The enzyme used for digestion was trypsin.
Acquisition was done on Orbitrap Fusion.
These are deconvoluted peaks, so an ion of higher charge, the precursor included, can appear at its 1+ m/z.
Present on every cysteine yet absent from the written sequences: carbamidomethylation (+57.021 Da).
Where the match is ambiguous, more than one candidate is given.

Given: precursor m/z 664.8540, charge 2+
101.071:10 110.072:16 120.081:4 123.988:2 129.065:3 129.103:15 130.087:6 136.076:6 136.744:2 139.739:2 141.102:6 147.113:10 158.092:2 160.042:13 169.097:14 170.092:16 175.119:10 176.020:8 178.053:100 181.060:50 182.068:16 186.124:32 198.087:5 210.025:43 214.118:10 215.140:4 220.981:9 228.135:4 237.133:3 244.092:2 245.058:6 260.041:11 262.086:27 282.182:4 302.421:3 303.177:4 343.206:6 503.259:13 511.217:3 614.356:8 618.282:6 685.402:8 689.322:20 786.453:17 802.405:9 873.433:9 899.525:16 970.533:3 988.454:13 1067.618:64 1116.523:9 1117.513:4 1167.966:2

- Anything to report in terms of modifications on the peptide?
  Yes: oxidation on M2.

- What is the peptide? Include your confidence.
  1. NM[+15.9949]PALTAGTLPAR (0.99)

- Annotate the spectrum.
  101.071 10 n/a
110.072 16 n/a
120.081 4 n/a
123.988 2 n/a
129.065 3 n/a
129.103 15 n/a
130.087 6 n/a
136.076 6 n/a
136.744 2 n/a
139.739 2 n/a
141.102 6 n/a
147.113 10 n/a
158.092 2 y1-NH3
160.042 13 n/a
169.097 14 n/a
170.092 16 n/a
175.119 10 y1
176.020 8 n/a
178.053 100 n/a
181.060 50 n/a
182.068 16 n/a
186.124 32 n/a
198.087 5 b2-CH4SO
210.025 43 n/a
214.118 10 n/a
215.140 4 n/a
220.981 9 n/a
228.135 4 n/a
237.133 3 n/a
244.092 2 n/a
245.058 6 b2-NH3
260.041 11 n/a
262.086 27 b2
282.182 4 int. PAL
302.421 3 n/a
303.177 4 n/a
343.206 6 y3
503.259 13 n/a
511.217 3 n/a
614.356 8 y6
618.282 6 n/a
685.402 8 y7
689.322 20 n/a
786.453 17 y8
802.405 9 n/a
873.433 9 n/a
899.525 16 y9
970.533 3 n/a
988.454 13 n/a
1067.618 64 y11
1116.523 9 n/a
1117.513 4 n/a
1167.966 2 n/a